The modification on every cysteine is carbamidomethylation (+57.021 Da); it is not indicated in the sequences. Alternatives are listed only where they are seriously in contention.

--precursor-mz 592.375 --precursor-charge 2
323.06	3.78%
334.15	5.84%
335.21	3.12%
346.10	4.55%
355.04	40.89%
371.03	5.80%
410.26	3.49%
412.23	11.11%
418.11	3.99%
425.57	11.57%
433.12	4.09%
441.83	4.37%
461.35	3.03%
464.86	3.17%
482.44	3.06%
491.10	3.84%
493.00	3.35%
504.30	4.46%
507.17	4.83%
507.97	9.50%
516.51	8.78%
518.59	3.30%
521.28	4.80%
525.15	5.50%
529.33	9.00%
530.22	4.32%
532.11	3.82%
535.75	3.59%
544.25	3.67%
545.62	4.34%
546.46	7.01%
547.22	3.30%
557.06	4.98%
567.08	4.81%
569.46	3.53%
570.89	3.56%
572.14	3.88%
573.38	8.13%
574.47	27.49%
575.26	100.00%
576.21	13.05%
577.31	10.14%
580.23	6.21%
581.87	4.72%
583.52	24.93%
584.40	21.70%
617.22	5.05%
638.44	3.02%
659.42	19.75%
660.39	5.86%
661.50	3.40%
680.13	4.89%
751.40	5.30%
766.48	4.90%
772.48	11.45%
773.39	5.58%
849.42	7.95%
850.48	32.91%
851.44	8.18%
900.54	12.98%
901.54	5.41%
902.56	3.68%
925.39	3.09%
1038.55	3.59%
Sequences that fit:
- IGIQIIQSALK (confidence 99%)
Mods: none
Theoretical neutral mass: 1182.7336 Da
Intensity explained: 20%
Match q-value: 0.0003
From protein: Uncharacterized protein (KP509_05G060200, A0A8T2UM10)
Residues: 464-474
Taxon: Ceratopteris richardii
Order not shown by the fragments: I1-I3, S8-K11
Peak identities:
323.06	3.78% "?"
334.15	5.84% "?"
335.21	3.12% "?"
346.10	4.55% "?"
355.04	40.89% "?"
371.03	5.80% "?"
410.26	3.49% "?"
412.23	11.11% "b_4+"
418.11	3.99% "?"
425.57	11.57% "?"
433.12	4.09% "?"
441.83	4.37% "?"
461.35	3.03% "?"
464.86	3.17% "?"
482.44	3.06% "?"
491.10	3.84% "?"
493.00	3.35% "?"
504.30	4.46% "?"
507.17	4.83% "?"
507.97	9.50% "?"
516.51	8.78% "?"
518.59	3.30% "?"
521.28	4.80% "?"
525.15	5.50% "?"
529.33	9.00% "y_5-NH3+"
530.22	4.32% "?"
532.11	3.82% "?"
535.75	3.59% "?"
544.25	3.67% "?"
545.62	4.34% "?"
546.46	7.01% "?"
547.22	3.30% "?"
557.06	4.98% "?"
567.08	4.81% "?"
569.46	3.53% "?"
570.89	3.56% "?"
572.14	3.88% "?"
573.38	8.13% "?"
574.47	27.49% "?"
575.26	100.00% "?"
576.21	13.05% "?"
577.31	10.14% "?"
580.23	6.21% "?"
581.87	4.72% "?"
583.52	24.93% "precursor-H2O++"
584.40	21.70% "?"
617.22	5.05% "?"
638.44	3.02% "b_6+"
659.42	19.75% "y_6+"
660.39	5.86% "y_6+ M+1"
661.50	3.40% "?"
680.13	4.89% "?"
751.40	5.30% "?"
766.48	4.90% "b_7+"
772.48	11.45% "y_7+"
773.39	5.58% "y_7+ M+1"
849.42	7.95% "?"
850.48	32.91% "?"
851.44	8.18% "?"
900.54	12.98% "y_8+"
901.54	5.41% "y_8+ M+1"
902.56	3.68% "?"
925.39	3.09% "?"
1038.55	3.59% "?"

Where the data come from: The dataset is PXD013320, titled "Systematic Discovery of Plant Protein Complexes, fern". The specimen is from Ceratopteris richardii. Sample details: run type: fraction series; material: frond extract; extract: native extract, size exclusion chromatography. Proteolysis: trypsin. The data come from Orbitrap Fusion. Expect fragment mass errors of up to 0.5 m/z.